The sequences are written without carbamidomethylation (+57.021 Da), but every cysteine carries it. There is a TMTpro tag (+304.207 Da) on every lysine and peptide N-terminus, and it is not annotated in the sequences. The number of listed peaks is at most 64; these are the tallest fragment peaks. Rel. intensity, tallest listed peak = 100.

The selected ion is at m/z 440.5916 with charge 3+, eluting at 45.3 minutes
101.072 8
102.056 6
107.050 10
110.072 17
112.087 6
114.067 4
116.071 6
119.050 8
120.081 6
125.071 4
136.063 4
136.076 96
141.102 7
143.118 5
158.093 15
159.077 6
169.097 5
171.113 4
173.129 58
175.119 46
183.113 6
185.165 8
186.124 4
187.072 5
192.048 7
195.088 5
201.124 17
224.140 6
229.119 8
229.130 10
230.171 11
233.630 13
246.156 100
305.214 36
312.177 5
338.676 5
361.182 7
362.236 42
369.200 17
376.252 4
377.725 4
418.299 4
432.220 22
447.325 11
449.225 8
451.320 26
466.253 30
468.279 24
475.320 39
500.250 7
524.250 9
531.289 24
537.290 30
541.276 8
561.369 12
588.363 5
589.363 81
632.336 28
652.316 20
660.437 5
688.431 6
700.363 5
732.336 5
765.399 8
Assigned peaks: [(175.119, "y(1)"), (246.156, "y(2)"), (361.182, "y(3)"), (432.220, "y(4)"), (531.289, "y(5)"), (632.336, "y(6)"), (362.236, "b(1)"), (475.320, "b(2)"), (589.363, "b(3)"), (688.431, "b(4)"), (158.093, "y(1)-17"), (229.130, "y(2)-17"), (447.325, "a(2)"), (561.369, "a(3)"), (660.437, "a(4)"), (143.118, "internal-VA-28"), (159.077, "internal-AD-28"), (171.113, "internal-VA"), (173.129, "internal-VT-28"), (183.113, "internal-VT-18"), (187.072, "internal-AD"), (201.124, "internal-VT"), (112.087, "imm(R-17)"), (305.214, "intact tag")]
Peptide call: GLNVTVADAR (secure, 99%)
Modified residues: only the fixed ones
Elemental formula: C50[13C]7H99N15[15N]2O18
Precursor error: +0.0 ppm
Explained intensity: 56%
Backbone bonds with an ion: 9 of 9
Order not shown by the fragments: none

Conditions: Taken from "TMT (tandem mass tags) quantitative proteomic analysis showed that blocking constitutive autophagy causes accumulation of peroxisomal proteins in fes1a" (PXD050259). The origin of the sample is Arabidopsis thaliana. The study asks how autophagy contributes to acquired thermotolerance in Arabidopsis lacking the HSP70 co-chaperone FES1a. atg7 and atg7 fes1a seedlings were heat-acclimated, exposed to lethal heat stress and allowed to recover for 24 h, with unstressed seedlings as controls, in three biological replicates. Proteomes were compared by TMT quantitative proteomics. The sample: material: seedlings; medium: MS solid medium. Digest: trypsin. Spectra were acquired by HCD fragmentation; the instrument was Q Exactive HF.